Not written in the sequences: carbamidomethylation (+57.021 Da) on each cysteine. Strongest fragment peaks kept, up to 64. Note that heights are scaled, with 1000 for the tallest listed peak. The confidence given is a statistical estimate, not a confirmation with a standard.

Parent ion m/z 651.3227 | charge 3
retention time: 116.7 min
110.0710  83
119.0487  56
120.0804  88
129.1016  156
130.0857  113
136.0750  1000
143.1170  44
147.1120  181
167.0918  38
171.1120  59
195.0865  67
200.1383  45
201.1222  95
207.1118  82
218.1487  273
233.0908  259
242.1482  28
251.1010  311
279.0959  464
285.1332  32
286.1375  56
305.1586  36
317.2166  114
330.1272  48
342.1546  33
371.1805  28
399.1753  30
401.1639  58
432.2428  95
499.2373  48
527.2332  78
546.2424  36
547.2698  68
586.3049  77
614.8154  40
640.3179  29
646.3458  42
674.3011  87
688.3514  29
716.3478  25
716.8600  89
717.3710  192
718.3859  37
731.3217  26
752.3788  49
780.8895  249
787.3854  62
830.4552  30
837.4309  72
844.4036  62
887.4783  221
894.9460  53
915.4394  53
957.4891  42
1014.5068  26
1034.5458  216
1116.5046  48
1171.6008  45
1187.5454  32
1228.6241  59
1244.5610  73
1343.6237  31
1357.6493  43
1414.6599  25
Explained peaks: 110.0710 immonium H, 120.0804 immonium F, 129.1016 y1-H2O, 130.0857 y1-NH3, 136.0750 immonium Y, 143.1170 int. IG-CO, 147.1120 y1, 167.0918 int. GH-CO, 171.1120 int. IG, 195.0865 int. GH, 200.1383 y2-H2O, 201.1222 y2-NH3, 218.1487 y2, 242.1482 int. IGA, 251.1010 a2, 279.0959 b2, 285.1332 int. HF, 286.1375 int. DIG, 317.2166 y3, 330.1272 int. VDD, 342.1546 int. FGH, 399.1753 int. GFGH, 401.1639 int. AVDD, 432.2428 y4, 547.2698 y5, 586.3049 y11^2, 614.8154 y12^2, 688.3514 y13^2, 716.8600 y14^2, 717.3710 y7, 752.3788 y15^2, 780.8895 y16^2, 830.4552 y8, 837.4309 y17^2, 887.4783 y9, 894.9460 y18^2, 1034.5458 y10, 1171.6008 y11, 1228.6241 y12
Peptide call: YDIGAGFGHFGIAVDDVAK 99%
PTMs: none; Theoretical neutral mass: 1950.9476 Da; Mass error: -0.7 ppm; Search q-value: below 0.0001; Stretches of unproven order: A13-V14

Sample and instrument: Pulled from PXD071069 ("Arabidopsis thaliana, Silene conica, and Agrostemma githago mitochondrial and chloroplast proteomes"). Conditions of this sample: organism: Arabidopsis thaliana; strain: Col-0; material: purified chloroplasts from rosette leaves; time: about 9 weeks after sowing; medium: potting mix, short day (10 h light); extract: PreOmics iST lysis, S-trap tryptic digest. Protease for the digest: trypsin. Acquired on Q Exactive HF with HCD.